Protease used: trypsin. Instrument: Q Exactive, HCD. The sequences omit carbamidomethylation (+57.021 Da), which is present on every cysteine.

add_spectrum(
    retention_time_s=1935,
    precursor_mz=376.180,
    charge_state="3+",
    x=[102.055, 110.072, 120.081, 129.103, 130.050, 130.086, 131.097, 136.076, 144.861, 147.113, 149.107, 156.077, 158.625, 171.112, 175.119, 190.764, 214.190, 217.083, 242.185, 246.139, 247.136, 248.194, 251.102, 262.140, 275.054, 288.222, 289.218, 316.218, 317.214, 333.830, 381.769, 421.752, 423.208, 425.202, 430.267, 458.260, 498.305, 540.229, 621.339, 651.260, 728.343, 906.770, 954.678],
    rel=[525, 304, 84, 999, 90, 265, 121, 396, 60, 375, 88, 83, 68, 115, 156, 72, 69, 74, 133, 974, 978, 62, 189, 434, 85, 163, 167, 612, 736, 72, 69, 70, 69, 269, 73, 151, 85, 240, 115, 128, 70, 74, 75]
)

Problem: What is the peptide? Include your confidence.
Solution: KISEEDYDK (99%)

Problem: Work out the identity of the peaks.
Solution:
mz,ion
102.055,Imm-E
129.103,y1-H2O
130.086,y1-NH3
136.076,Imm-Y
147.113,y1
214.190,a2
242.185,b2
262.140,y2
425.202,y3
430.267,a4
458.260,b4
540.229,y4
651.260,y5-H2O

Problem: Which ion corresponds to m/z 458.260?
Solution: Ion: b4. m/z: 458.260. Corresponds to the first 4 residues (KISE), charge 1+.

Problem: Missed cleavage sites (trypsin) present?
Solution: Cleavage was missed after K1, for a total of 1.